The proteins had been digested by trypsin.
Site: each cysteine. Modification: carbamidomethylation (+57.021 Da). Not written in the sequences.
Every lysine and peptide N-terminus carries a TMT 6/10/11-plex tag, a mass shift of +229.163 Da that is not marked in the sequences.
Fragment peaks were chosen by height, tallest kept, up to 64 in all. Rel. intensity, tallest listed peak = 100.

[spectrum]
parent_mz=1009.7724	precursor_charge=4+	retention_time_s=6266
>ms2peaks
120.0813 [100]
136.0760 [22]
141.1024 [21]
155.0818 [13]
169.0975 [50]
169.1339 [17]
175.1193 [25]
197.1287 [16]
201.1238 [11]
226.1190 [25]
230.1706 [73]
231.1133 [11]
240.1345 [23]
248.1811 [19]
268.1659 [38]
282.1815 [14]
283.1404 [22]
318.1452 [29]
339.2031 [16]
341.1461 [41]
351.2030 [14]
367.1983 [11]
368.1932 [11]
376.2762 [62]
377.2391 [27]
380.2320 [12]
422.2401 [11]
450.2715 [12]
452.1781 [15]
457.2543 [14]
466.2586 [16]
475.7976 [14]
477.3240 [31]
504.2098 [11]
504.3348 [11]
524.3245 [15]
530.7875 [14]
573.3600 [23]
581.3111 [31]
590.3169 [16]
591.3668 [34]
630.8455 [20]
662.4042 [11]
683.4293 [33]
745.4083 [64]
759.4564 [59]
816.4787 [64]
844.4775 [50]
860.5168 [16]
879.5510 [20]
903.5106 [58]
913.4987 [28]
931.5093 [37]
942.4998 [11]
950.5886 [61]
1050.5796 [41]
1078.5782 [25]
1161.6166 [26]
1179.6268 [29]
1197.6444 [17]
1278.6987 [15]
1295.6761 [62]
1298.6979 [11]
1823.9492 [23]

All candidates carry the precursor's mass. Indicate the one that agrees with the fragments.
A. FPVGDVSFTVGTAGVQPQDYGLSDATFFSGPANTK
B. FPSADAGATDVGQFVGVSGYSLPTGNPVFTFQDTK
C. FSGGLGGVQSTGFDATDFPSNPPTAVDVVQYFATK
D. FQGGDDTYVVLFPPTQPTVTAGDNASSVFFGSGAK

A fits best. Matched b and y ions per candidate: 19 for A, 4 for B, 3 for C and 4 for D.

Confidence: secure
Peaks accounted for:
y1: 376.2762
y2: 477.3240
y3: 591.3668
y4: 662.4042
y5: 759.4564
y5^2+: 380.2320
y6: 816.4787
y7: 903.5106
y8: 1050.5796
y9: 1197.6444
y10: 1298.6979
b1: 377.2391
b3: 573.3600
b5: 745.4083
b6: 844.4775
b7: 931.5093
b8: 1078.5782
b9: 1179.6268
b10: 1278.6987
y9-H2O^2+: 590.3169
b7-H2O: 913.4987
b9-H2O: 1161.6166
int. PA-CO: 141.1024
int. GP: 155.0818
int. PA: 169.0975
int. PV-CO: 169.1339
int. PV: 197.1287
int. TV: 201.1238
int. QP: 226.1190
int. PAN: 283.1404
int. PQD: 341.1461
int. PQDY: 504.2098
immonium F: 120.0813
immonium Y: 136.0760
intact tag: 230.1706